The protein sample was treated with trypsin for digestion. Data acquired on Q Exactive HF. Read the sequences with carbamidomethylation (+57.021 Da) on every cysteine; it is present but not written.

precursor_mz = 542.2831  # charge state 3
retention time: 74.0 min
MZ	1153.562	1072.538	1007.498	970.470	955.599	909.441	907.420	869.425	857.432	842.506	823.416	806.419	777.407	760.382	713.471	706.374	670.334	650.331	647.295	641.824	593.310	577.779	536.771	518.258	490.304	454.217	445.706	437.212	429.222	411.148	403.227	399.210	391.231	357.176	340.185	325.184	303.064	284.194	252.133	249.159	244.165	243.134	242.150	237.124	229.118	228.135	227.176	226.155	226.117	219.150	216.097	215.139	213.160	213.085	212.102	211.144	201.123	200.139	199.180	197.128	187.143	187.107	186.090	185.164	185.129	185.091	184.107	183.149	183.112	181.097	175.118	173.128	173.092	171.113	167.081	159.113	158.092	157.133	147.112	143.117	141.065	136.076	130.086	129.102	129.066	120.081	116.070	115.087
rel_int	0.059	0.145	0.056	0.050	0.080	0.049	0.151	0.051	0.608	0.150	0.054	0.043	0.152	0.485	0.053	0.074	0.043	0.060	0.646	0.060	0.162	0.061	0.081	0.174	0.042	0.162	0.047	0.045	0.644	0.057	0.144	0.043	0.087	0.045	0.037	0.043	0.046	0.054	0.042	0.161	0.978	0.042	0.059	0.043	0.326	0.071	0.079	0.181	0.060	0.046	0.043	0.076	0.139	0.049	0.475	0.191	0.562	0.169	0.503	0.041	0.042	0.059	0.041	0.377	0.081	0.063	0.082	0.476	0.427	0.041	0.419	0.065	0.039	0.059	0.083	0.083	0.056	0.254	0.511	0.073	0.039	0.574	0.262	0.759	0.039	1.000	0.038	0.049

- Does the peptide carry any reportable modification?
  No, there is none to report.

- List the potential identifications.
  * LDPNIGTHATDVFPK: 99%

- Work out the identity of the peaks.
  120.081: imm. F, 129.102: y1-H2O+, 130.086: y1-NH3+, 147.112: y1+, 201.123: a2+, 226.155: y2-H2O+, 229.118: b2+, 244.165: y2+, 325.184: PNI internal, 391.231: y3+, 490.304: y4+, 536.771: y10++, 593.310: y11++, 641.824: y12-NH3++, 650.331: y12++, 706.374: y6+, 760.382: y7-NH3+, 777.407: y7+, 1072.538: y10+

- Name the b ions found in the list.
  b2.

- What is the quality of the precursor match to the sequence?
  Calculated m/z 542.2825 implies an error of +1.1 ppm.

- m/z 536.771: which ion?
  m/z 536.771 is due to y10++, that is, the last 10 residues (GTHATDVFPK), charge 2+.